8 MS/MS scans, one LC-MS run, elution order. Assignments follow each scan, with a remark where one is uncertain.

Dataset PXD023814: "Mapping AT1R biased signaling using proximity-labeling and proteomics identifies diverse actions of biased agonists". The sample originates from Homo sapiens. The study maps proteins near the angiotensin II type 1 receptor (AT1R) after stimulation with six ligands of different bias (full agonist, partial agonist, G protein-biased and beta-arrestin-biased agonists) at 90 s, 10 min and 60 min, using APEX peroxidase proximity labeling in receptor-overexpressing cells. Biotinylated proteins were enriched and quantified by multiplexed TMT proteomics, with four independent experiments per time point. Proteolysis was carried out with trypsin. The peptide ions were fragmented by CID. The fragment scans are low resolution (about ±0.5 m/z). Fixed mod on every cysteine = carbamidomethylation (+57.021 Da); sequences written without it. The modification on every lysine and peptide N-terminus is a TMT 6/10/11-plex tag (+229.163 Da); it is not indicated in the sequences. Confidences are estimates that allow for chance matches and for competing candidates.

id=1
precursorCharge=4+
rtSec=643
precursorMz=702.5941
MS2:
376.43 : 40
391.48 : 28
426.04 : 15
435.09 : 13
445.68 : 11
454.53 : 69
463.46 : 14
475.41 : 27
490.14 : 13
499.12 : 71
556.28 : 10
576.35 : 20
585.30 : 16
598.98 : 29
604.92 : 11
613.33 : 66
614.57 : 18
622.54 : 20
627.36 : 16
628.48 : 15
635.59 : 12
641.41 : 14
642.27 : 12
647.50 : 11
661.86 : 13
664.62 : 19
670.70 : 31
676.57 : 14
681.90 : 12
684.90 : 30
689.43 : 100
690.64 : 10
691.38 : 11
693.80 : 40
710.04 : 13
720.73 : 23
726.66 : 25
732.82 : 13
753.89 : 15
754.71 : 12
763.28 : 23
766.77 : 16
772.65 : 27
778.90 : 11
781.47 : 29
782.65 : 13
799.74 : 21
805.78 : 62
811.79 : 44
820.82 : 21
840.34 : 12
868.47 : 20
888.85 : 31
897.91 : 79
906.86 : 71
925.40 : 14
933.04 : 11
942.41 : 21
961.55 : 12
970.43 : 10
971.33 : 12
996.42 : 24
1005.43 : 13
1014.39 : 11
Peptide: APNTPASGANGDGSM[Oxidation]SQ[Ammonia-loss]TQSGSTVK [0.30] / APNTPASGANGDGSM[Oxidation]SQTQ[Ammonia-loss]SGSTVK [0.25] / APNTPASGAN[Ammonia-loss]GDGSM[Oxidation]SQTQSGSTVK [0.10]
The fragments leave the site open.
Precursor neutral mass: 2806.347 Da
Fragment matches, taking the likeliest candidate: 376.43 -> y1, 475.41 -> y2, 576.35 -> y3, 613.33 -> b4, 670.70 -> b13 2+, 781.47 -> b6, 782.65 -> b6 13C, 868.47 -> b7, 906.86 -> y16 2+, 925.40 -> b8, 970.43 -> y18 2+

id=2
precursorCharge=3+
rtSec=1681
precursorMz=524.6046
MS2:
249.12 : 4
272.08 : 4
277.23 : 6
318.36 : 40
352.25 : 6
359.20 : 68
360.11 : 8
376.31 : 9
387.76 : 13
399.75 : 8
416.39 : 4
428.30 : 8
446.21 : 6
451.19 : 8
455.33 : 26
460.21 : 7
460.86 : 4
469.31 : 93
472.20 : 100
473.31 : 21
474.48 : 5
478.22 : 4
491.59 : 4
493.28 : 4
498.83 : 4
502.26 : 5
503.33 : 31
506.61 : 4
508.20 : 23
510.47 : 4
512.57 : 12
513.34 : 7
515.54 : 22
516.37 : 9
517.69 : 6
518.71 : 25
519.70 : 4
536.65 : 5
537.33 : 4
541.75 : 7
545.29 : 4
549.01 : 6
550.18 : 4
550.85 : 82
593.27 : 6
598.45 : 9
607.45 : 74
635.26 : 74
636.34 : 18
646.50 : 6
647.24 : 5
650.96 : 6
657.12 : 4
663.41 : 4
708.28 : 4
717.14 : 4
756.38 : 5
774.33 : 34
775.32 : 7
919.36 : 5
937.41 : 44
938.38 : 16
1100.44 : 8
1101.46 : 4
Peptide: SLDN[Deamidated]GGYYISPR [0.90]
Modified residues: deamidation on N4
Error: +5.7 ppm
Bonds covered: 7 of 11
Taxon: Homo sapiens
Precursor neutral mass: 1570.792 Da
Order not shown by the fragments: S1-D3, N4-G5, P11-R12
Fragment matches: 272.08 -> y2, 318.36 -> y5 2+, 359.20 -> y3, 360.11 -> y3 13C, 387.76 -> b6 2+, 399.75 -> y6 2+, 428.30 -> y7 2+, 460.21 -> b7-H2O 2+, 469.31 -> b7 2+, 472.20 -> y4, 473.31 -> y4 13C, 518.71 -> precursor-H2O 3+, 541.75 -> b8-H2O 2+, 545.29 -> b3, 550.85 -> b8 2+, 598.45 -> b9-H2O 2+, 607.45 -> b9 2+, 635.26 -> y5, 636.34 -> y5 13C, 650.96 -> b10 2+, 774.33 -> b6, 775.32 -> b6 13C, 919.36 -> b7-H2O, 937.41 -> b7, 938.38 -> b7 13C, 1100.44 -> b8, 1101.46 -> b8 13C

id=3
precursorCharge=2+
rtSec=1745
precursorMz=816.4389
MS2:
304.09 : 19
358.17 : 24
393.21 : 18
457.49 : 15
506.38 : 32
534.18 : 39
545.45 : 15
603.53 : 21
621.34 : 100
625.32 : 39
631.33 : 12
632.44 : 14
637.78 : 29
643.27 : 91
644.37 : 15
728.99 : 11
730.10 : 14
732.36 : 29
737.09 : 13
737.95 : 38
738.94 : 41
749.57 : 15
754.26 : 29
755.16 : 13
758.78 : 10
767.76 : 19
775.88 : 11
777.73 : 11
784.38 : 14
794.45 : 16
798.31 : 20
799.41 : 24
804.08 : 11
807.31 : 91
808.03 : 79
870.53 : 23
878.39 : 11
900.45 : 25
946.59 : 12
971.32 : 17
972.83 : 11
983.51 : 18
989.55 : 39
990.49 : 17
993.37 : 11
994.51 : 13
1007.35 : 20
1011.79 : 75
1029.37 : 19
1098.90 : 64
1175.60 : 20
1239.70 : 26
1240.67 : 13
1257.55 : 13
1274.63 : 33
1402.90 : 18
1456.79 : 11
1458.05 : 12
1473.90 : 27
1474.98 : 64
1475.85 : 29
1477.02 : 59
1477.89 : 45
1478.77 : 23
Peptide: unidentified
Precursor neutral mass: 1630.863 Da

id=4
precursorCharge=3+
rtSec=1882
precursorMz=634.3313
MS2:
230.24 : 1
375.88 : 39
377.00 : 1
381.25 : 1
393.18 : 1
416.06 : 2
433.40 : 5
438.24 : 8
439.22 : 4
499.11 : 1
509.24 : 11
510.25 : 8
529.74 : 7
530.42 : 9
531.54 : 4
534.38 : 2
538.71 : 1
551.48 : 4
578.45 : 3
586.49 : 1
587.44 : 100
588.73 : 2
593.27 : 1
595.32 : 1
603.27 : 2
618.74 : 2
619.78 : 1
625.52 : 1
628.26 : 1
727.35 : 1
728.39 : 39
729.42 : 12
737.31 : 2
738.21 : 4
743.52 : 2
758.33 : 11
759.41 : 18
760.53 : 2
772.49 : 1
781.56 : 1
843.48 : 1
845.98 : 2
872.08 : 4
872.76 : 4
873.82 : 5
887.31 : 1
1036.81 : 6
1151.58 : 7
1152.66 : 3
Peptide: GEATVSFDDPPSAK and a sodium ion in place of a proton (+21.982 Da), position not fixed by the fragments [0.25]
Precursor neutral mass: 1899.972 Da
Fragment matches: 375.88 -> y1, 377.00 -> y1 13C, 433.40 -> y6 2+, 534.38 -> y3, 578.45 -> b9-H2O 2+, 587.44 -> b9 2+, 728.39 -> y5, 729.42 -> y5 13C

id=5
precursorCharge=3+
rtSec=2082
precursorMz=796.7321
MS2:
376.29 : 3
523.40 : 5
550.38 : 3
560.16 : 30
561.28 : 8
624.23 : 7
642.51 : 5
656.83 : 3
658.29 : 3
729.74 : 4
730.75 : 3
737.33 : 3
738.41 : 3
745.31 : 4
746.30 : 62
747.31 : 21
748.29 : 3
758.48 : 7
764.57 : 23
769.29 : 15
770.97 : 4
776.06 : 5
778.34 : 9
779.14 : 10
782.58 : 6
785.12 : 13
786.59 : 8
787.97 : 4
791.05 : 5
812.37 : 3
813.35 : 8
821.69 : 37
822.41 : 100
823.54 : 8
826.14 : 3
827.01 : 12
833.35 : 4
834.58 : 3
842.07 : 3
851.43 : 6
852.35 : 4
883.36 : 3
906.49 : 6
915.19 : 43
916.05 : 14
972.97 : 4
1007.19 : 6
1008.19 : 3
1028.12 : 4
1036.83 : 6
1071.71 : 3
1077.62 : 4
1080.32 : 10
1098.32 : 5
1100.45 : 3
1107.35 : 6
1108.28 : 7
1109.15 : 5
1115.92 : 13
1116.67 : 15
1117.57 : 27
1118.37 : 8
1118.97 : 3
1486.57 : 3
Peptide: SQDADSPGSSGAPENLTFK and a sodium ion in place of a proton (+21.982 Da), position not fixed by the fragments [0.90]
Taxon: Homo sapiens
Precursor neutral mass: 2387.174 Da
Fragment matches: 376.29 -> y1, 523.40 -> y2, 550.38 -> y7 2+, 560.16 -> b3, 561.28 -> b3 13C, 624.23 -> y3, 729.74 -> y12 2+, 737.33 -> y4, 746.30 -> b5, 747.31 -> b5 13C, 769.29 -> b14 2+ or y13-H2O 2+, 778.34 -> y13 2+, 813.35 -> y14-NH3 2+ or y14-H2O 2+, 822.41 -> y14 2+, 851.43 -> y5, 915.19 -> y16 2+

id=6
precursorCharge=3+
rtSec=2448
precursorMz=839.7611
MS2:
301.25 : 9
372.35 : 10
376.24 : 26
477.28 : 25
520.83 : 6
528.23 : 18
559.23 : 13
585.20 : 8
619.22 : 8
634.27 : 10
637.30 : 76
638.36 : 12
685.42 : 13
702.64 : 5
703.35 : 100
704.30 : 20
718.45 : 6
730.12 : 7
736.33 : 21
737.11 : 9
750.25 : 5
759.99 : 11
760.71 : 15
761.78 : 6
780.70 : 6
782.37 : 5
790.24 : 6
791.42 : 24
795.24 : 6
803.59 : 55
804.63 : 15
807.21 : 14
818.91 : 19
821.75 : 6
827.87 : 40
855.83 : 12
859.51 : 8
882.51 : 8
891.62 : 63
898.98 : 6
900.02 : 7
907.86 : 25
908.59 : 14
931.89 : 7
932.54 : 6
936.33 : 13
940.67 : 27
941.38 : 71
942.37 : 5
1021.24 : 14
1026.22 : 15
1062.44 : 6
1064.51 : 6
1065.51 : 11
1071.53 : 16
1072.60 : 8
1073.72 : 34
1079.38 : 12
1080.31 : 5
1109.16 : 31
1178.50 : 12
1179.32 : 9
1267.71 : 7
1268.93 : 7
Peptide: SLEGSPPPCLGQEEAVCTK [0.99]
Modified residues: only the fixed ones
Error: -1.7 ppm
Bonds covered: 11 of 18
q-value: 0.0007
Taxon: Homo sapiens
Precursor neutral mass: 2516.261 Da
Peptide ends: one end was not made by the enzyme
Order not shown by the fragments: S1-E3, G4-S5, P7-L10, G11-Q12
Fragment matches: 376.24 -> y1, 477.28 -> y2, 559.23 -> b3, 619.22 -> y3-H2O, 634.27 -> b10 2+, 637.30 -> y3, 638.36 -> y3 13C, 685.42 -> b5-H2O, 703.35 -> b5, 704.30 -> b5 13C, 736.33 -> y4, 791.42 -> b13 2+, 855.83 -> b14 2+, 859.51 -> y13 2+, 882.51 -> b15-H2O 2+, 891.62 -> b15 2+, 898.98 -> y14-H2O 2+, 907.86 -> y14 2+, 931.89 -> b16-H2O 2+, 936.33 -> y6, 941.38 -> b16 2+, 1021.24 -> b17 2+, 1062.44 -> b18-H2O 2+, 1065.51 -> y7, 1071.53 -> b18 2+, 1267.71 -> b10

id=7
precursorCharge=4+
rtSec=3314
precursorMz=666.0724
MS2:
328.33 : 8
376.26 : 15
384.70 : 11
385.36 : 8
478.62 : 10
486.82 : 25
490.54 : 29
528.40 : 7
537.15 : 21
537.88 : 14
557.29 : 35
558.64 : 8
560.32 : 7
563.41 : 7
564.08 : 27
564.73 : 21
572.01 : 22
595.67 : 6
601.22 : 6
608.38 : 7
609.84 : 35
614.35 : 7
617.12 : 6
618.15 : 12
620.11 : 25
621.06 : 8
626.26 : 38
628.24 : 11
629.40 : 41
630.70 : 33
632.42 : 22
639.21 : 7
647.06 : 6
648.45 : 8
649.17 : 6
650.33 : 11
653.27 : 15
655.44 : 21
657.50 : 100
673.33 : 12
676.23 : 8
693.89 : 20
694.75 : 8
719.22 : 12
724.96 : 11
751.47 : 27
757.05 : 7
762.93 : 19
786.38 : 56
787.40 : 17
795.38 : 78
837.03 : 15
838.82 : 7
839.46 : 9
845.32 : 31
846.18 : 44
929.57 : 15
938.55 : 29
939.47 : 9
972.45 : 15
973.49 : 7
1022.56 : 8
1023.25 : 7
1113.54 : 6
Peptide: DNLTLWTSDMQGDGEEQNK + a sodium ion in place of a proton (+21.982 Da) (site open) [0.90]
Taxon: Homo sapiens
Precursor neutral mass: 2660.260 Da
Fragment matches: 376.26 -> y1, 601.22 -> y3-NH3, 618.15 -> y3, 628.24 -> y9 2+, 629.40 -> b9-H2O 2+, 673.33 -> b4, 693.89 -> y10 2+, 751.47 -> y11 2+, 786.38 -> b5, 787.40 -> b5 13C, 845.32 -> y13 2+, 938.55 -> y14 2+, 972.45 -> b6, 973.49 -> b6 13C, 1022.56 -> b16 2+

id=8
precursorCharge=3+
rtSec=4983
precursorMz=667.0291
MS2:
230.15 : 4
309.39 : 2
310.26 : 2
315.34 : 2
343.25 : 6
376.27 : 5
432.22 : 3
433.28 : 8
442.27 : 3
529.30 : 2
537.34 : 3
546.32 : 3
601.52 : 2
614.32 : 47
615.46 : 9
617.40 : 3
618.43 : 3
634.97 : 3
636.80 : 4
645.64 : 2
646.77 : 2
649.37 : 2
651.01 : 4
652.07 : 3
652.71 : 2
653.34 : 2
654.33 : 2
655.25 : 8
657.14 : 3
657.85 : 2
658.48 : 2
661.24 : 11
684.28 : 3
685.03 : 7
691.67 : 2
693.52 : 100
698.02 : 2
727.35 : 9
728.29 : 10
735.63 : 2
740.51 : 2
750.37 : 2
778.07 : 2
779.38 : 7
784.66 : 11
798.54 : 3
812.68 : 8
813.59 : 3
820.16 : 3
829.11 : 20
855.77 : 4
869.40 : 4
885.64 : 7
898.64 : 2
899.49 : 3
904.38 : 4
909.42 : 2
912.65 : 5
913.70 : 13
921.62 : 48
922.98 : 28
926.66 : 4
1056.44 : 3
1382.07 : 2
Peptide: no reliable match
Precursor neutral mass: 1998.065 Da